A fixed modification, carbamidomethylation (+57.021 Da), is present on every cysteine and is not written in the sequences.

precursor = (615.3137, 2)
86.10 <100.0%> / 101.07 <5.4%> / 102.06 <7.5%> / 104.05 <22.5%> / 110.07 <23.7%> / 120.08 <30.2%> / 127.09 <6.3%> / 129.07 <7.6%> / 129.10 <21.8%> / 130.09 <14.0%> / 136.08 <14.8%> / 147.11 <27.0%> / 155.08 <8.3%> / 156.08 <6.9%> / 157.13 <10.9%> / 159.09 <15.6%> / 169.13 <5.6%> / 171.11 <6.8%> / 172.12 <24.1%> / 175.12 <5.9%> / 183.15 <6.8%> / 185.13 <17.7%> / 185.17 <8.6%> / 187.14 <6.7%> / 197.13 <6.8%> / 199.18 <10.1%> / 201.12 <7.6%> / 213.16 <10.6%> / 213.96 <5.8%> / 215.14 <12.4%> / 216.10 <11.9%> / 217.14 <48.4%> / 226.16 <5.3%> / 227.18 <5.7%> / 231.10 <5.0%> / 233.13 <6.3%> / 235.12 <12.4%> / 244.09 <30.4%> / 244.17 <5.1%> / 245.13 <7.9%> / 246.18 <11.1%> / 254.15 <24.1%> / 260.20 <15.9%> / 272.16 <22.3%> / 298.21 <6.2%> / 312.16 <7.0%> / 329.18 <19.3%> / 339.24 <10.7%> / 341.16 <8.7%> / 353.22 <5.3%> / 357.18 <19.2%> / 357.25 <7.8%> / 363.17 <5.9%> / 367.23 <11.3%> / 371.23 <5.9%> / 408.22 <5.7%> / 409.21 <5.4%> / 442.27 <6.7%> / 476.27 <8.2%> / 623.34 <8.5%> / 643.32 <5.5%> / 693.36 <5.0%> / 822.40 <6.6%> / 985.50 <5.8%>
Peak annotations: 147.11 [y1+ +K] | 246.18 [y2+ +V] | 476.27 [y4+ +TE] | 623.34 [y5+ +F] | 985.50 [y8+ +TNF] | 245.13 [b2+ +ML] | 129.10 [y1-H2O+] | 130.09 [y1-NH3+] | 217.14 [a2+] | 329.18 [int(LTN)] | 363.17 [int(TNF)] | 86.10 [immonium L/I] | 102.06 [immonium E] | 104.05 [immonium M] | 120.08 [immonium F]
Assignment: MLTNFFTEVK
Probability correct: 0.99
Runners-up: -
Modifications: none | Formula: C57H88N12O16S | Monoisotopic mass: 1228.6162 Da | Mass error: -2.7 ppm | Precursor neutral mass: 1228.613 Da | Stretches of unproven order: M1-L2, T3-F5, T7-E8

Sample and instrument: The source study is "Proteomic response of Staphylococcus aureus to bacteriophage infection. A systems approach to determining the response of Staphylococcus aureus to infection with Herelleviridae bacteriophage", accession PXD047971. Taxon: Staphylococcus aureus. Conditions of this sample: strain: SA191REV (sequence type 239); material: cells; medium: LB. The digestion used trypsin. Data acquired on Q Exactive HF.